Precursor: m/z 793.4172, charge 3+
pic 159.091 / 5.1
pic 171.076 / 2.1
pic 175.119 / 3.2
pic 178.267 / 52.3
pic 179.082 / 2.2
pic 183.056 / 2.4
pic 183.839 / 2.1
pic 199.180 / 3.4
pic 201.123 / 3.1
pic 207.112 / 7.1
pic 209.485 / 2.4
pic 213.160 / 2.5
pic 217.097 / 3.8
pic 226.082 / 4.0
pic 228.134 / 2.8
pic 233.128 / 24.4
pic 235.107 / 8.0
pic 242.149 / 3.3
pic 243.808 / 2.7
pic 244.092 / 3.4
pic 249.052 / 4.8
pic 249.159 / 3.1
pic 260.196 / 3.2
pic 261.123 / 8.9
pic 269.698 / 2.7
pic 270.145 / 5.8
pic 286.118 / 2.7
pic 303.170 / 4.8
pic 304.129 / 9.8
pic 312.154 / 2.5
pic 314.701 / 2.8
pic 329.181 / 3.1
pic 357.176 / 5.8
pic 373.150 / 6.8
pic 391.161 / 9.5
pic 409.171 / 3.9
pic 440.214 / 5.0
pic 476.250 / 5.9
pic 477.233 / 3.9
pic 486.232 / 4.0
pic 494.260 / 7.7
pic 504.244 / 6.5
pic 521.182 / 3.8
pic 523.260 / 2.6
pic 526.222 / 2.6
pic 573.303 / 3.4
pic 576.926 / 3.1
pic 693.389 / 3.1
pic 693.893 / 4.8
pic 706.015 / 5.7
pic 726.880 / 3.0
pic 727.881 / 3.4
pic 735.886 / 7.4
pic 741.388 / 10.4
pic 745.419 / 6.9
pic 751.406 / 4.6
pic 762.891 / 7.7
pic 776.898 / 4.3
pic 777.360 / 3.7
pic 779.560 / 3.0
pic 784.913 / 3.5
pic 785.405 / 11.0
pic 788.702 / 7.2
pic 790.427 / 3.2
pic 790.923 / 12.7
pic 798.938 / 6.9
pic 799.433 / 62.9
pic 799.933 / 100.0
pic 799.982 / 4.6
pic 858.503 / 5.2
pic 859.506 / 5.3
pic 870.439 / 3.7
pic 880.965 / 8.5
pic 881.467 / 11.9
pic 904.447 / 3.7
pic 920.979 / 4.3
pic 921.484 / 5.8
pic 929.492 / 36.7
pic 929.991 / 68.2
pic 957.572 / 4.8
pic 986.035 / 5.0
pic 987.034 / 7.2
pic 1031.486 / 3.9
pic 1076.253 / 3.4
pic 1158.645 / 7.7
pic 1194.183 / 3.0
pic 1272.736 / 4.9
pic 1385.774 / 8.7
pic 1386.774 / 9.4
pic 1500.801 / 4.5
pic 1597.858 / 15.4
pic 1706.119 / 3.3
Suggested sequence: FSSSLPYPNNLNSVLAERLEK
Estimated confidence: fairly confident
Theoretical neutral mass: 2377.2278 Da | Precursor error: +0.8 ppm | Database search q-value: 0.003 | Protein's organism: Homo sapiens | Measured neutral mass: 2377.230 Da
Peaks accounted for: 745.419 y6 | 858.503 y7 +L | 957.572 y8 +V | 1158.645 y10 +NS | 1385.774 y12 +NL | 693.389 y12++ | 798.938 y14++ +PN | 235.107 b2 +FS | 409.171 b4 +SS | 329.181 y5-NH3++ | 790.427 y14-NH3++ | 217.097 b2-H2O | 304.129 b3-H2O | 391.161 b4-H2O | 504.244 b5-H2O | 207.112 a2 | 693.893 y12++ iso1 | 859.506 y7 iso1 | 1386.774 y12 iso1

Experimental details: The sample was taken from Homo sapiens. Crosslinking mass spectrometry was used to map how the IKKbeta kinase docks to a peptide from the disordered C-terminal region of IkBalpha that carries a YDDX motif. Monomeric IKKbeta mixed with the IkB peptide was crosslinked with either EDC or BS3, in replicates. Digestion was done with trypsin. Recorded on Orbitrap Fusion Lumos.